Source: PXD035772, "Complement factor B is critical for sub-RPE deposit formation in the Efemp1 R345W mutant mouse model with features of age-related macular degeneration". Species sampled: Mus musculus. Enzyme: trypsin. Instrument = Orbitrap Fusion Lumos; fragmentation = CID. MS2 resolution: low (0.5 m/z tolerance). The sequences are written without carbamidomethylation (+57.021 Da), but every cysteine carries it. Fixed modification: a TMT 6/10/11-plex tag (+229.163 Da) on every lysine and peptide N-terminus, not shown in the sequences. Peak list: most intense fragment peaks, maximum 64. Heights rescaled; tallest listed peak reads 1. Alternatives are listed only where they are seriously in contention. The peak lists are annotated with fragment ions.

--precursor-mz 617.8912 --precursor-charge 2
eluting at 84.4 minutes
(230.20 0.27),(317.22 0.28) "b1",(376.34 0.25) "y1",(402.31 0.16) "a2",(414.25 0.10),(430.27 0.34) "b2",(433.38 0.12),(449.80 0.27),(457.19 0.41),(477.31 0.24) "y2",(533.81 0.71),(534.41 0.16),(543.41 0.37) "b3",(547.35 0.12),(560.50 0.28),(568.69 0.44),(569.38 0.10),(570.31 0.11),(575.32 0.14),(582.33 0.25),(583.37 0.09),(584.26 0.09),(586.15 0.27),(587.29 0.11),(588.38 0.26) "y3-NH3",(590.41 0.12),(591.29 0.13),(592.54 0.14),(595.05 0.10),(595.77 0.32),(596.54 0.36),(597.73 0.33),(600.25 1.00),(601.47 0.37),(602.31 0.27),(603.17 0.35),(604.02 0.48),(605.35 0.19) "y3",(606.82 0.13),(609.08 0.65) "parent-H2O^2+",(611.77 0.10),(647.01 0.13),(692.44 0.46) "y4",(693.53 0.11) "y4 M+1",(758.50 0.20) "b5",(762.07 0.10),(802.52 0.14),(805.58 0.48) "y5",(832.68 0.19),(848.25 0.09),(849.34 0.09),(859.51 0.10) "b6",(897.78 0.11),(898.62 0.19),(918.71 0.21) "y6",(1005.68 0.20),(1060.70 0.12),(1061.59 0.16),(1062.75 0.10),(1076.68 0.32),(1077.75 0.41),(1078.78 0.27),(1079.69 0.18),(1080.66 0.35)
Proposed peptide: SILSQTK, confident
Intensity explained: 27%; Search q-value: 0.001; From protein: Tyrosine-protein phosphatase non-receptor type 13 (Ptpn13, Q64512); Protein's organism: Mus musculus; Neutral mass: 1233.768 Da; Order not fixed by the main ion series: none